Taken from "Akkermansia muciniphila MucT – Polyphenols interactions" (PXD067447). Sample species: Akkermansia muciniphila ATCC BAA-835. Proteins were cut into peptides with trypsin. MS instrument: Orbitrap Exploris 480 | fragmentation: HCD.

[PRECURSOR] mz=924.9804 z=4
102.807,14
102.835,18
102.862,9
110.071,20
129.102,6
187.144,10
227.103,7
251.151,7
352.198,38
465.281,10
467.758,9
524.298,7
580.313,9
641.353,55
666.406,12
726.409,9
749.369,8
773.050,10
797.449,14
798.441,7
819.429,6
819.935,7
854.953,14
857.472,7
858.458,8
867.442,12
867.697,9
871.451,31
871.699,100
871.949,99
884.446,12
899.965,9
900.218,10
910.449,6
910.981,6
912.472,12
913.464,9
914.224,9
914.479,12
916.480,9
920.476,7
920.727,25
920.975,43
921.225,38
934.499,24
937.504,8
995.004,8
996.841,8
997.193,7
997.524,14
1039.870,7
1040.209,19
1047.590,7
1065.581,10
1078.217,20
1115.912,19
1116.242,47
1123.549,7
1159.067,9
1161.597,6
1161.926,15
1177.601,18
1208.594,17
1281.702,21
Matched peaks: 110.07 [immonium H], 187.14 [a2], 251.15 [int(LH)], 352.20 [b3], 465.28 [b4], 467.76 [y8 2+], 524.30 [y9 2+], 580.31 [b5], 641.35 [y11 2+], 666.41 [y6], 726.41 [b13 2+], 749.37 [b21 3+], 773.05 [b22 3+], 797.45 [y7], 819.43 [y15 2+], 819.94 [y15 2+ 13C], 854.95 [y16 2+], 871.45 [y32 4+], 871.70 [y32 4+ 13C], 871.95 [y32 4+ 13C2], 912.47 [y17 2+], 920.48 [precursor-H2O 4+], 920.73 [precursor-NH3 4+], 920.98 [precursor-NH3 4+ 13C], 921.23 [precursor-NH3 4+ 13C2], 934.50 [y8], 937.50 [b17 2+], 995.00 [b18 2+], 996.84 [y28 3+], 1039.87 [y29 3+], 1040.21 [y29 3+ 13C], 1047.59 [y9], 1078.22 [y30 3+], 1115.91 [y31 3+], 1116.24 [y31 3+ 13C], 1123.55 [b21 2+], 1159.07 [b22 2+], 1161.60 [y32 3+], 1161.93 [y32 3+ 13C], 1208.59 [b23 2+], 1281.70 [y11]
Top candidate: TLHLDEGGFRLVINNGHDAGEAVPHLHMHLLAGR
How sure: 0.90
Modified residues: none; Monoisotopic mass: 3695.8855 Da; Intensity explained: 79%; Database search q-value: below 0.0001; Neutral mass: 3695.892 Da; Order not shown by the fragments: T1-L2, G7-I13, N14-H17, G20-E21, P24-H25, H29-R34